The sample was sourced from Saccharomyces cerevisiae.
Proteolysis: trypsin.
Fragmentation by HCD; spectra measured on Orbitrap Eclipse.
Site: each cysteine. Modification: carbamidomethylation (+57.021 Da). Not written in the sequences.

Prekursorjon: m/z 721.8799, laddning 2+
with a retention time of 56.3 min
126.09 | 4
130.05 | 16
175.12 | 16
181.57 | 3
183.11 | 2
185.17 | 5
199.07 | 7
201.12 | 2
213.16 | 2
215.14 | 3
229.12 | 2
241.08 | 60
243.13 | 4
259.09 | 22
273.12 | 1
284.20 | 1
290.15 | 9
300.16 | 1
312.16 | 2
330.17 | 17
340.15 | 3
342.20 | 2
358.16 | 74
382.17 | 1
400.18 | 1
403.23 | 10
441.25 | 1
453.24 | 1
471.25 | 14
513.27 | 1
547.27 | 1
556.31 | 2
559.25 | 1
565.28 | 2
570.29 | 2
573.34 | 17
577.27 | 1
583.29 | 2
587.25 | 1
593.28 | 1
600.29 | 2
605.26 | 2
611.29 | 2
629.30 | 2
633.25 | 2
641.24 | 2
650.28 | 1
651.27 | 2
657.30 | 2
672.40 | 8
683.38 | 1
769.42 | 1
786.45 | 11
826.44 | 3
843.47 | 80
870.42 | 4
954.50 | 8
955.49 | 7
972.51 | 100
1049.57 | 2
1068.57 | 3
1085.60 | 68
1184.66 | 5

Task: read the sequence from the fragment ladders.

The precursor m/z of 721.8799 at charge 2+ translates to a neutral mass of 1441.745 Da.

y ions, from the C-terminus, starting at water plus a proton (19.018):
y1 175.12: +156.10 = R
y2 290.15: +115.03 = D
y3 403.23: +113.08 = L/I
y? 573.34: +170.11 = a gap that may be A + V, or G + L/I (this step gives no order)
y? 672.40: +99.06 = V
y? 786.45: +114.05 = N
y? 843.47: +57.02 = G
y? 972.51: +129.04 = E
y? 1085.60: +113.09 = L/I
y? 1184.66: +99.06 = V
The gap from the last y ion to the whole peptide (MH+) is 258.09, which corresponds to tentatively E + E

b series read N-terminus first; origin at a proton (1.007):
b1 130.05: +129.04 = tentatively E
b2 259.09: +129.04 = E
b3 358.16: +99.07 = V
b4 471.25: +113.09 = L/I
b5 600.29: +129.04 = E
b? 870.42: +270.13 = a gap that may be N + R (this step gives no order)

Reading, N- to C-terminus: <129.04>EVLEGNV<170.11>LDR (unresolved stretches are given as masses). I and L are not distinguished.

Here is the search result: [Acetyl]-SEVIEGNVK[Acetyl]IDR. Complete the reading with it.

Gap 129.04 -> [Acetyl]-S (129.043)
Gap 170.11 -> K[Acetyl] (170.106)
Its calculated mass is 1441.741 Da, and the precursor gives 1441.745.

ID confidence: high, 99%
Identified fragments: {"126.09": "immonium K(ac)-NH3", "130.05": "b1", "175.12": "y1", "185.17": "internal-VI-CO", "201.12": "internal-EV-CO", "213.16": "internal-VI", "215.14": "internal-IE-CO", "229.12": "internal-EV", "241.08": "b2-H2O", "243.13": "internal-IE", "259.09": "b2", "273.12": "y2-NH3", "284.20": "internal-K[Acetyl]I", "290.15": "y2", "300.16": "internal-IEG", "330.17": "a3", "340.15": "b3-H2O", "342.20": "internal-EVI", "358.16": "b3", "400.18": "internal-EGNV", "403.23": "y3", "441.25": "internal-GNVK[Acetyl]", "453.24": "b4-H2O", "471.25": "b4", "556.31": "y4-NH3", "573.34": "y4", "600.29": "b5", "672.40": "y5", "769.42": "y6-NH3", "786.45": "y6", "826.44": "y7-NH3", "843.47": "y7", "870.42": "b8", "954.50": "y8-H2O", "955.49": "y8-NH3", "972.51": "y8", "1068.57": "y9-NH3", "1085.60": "y9", "1184.66": "y10"}